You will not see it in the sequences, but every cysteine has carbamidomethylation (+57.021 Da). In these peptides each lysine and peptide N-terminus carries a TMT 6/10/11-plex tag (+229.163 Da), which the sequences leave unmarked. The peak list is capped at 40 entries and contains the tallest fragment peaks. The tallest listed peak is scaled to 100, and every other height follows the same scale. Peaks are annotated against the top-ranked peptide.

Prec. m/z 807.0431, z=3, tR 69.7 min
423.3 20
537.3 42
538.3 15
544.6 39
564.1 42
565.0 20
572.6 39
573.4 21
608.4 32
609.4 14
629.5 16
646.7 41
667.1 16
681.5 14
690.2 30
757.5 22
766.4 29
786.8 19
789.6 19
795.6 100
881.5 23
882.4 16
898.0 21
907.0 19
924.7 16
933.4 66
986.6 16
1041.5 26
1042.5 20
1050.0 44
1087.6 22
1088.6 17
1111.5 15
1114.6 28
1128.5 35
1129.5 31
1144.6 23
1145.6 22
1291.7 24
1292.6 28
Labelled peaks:
423.3,y3 +TFR
537.3,y4 +N
608.4,y5 +A
766.4,y7 +GT
881.5,y8 +D
1041.5,y9 +C
1128.5,y10 +S
667.1,y12++ +GF
924.7,y17++
757.5,b5
986.6,b7 +ND
1087.6,b8 +T
1144.6,b9 +G
1291.7,b10 +F
646.7,b10++
690.2,b11++ +S
1111.5,y10-NH3
544.6,b8++ or a3
629.5,b4 or y11-H2O++
538.3,y4 M+1
609.4,y5 M+1
882.4,y8 M+1
1042.5,y9 M+1
1088.6,b8 M+1
1129.5,y10 M+1
Shortlist:
* QTLGQNDTGFSCDGTANTFR | 99%
PTMs: only the fixed ones | Formula: C97[13C]4H156N29[15N]O37S | Monoisotopic mass: 2418.1073 Da | Intensity explained: 54% | Backbone bonds with an ion: 12 of 19 | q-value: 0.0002 | Protein match: BTB/POZ domain-containing protein 1 (BTBD1, Q9H0C5) | Species: Homo sapiens | Precursor neutral mass: 2418.107 Da | Stretches of unproven order: Q1-L3, G4-Q5, N6-D7, G14-T15, T18-R20

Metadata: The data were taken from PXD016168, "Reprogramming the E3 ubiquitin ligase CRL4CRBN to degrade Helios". The biological material was derived from Homo sapiens. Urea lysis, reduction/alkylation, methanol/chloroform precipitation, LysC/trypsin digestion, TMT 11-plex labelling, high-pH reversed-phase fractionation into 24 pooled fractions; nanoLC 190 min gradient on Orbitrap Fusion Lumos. enzyme=trypsin. Which instrument and fragmentation? Orbitrap Fusion Lumos and CID. Low-resolution MS/MS; allow 0.5 m/z on fragment masses.